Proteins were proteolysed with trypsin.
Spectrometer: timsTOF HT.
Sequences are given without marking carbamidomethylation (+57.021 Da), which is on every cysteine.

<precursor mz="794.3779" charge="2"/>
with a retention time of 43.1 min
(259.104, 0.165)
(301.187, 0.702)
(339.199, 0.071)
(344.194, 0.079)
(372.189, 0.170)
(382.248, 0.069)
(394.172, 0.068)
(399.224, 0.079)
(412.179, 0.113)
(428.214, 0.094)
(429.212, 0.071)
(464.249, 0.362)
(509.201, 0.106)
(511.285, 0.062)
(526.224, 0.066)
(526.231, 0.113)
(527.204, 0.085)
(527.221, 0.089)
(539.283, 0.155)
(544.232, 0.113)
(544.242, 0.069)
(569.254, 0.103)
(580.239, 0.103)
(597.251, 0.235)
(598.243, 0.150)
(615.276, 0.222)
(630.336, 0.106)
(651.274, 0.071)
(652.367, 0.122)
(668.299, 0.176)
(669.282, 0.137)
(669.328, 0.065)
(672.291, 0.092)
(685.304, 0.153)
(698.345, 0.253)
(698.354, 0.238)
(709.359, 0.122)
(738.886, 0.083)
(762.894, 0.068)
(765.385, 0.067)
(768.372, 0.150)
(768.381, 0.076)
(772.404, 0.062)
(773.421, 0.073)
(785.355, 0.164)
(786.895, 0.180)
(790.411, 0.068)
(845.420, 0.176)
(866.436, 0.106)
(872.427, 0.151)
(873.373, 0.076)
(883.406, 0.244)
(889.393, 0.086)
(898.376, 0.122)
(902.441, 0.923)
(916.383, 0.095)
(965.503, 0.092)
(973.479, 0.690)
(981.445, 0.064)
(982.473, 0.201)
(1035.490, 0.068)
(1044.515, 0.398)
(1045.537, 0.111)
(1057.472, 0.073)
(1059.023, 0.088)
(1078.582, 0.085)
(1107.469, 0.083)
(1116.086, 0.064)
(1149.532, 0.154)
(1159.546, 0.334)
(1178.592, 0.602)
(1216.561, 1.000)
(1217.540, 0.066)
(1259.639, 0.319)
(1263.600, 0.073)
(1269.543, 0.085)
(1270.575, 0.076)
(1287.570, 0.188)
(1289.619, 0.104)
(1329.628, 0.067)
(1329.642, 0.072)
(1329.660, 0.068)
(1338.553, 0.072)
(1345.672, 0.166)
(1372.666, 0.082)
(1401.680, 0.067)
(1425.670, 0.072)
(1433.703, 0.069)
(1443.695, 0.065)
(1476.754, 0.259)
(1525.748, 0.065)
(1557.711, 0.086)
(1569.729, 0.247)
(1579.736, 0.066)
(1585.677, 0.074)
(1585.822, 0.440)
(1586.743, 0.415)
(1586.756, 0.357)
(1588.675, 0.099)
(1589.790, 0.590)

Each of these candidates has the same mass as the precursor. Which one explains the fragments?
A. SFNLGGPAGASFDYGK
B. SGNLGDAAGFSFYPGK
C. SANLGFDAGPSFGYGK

B, SGNLGDAAGFSFYPGK. Tally of matched b and y ions: 1 for A, 17 for B and 0 for C.

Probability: 0.99
Matched peaks: 259.104 b3; 301.187 y3; 344.194 a4; 372.189 b4; 412.179 b5-NH3; 429.212 b5; 464.249 y4; 526.224 b6-H2O; 527.204 b6-NH3; 544.232 b6; 598.243 b7-NH3; 615.276 b7; 668.299 b8-H2O; 669.282 b8-NH3; 698.354 y6; 845.420 y7; 873.373 b10-NH3; 902.441 y8; 973.479 y9; 1044.515 y10; 1107.469 b12-NH3; 1159.546 y11; 1216.561 y12; 1269.543 b13-H2O; 1287.570 b13; 1329.642 y13; 1425.670 y14-H2O; 1443.695 y14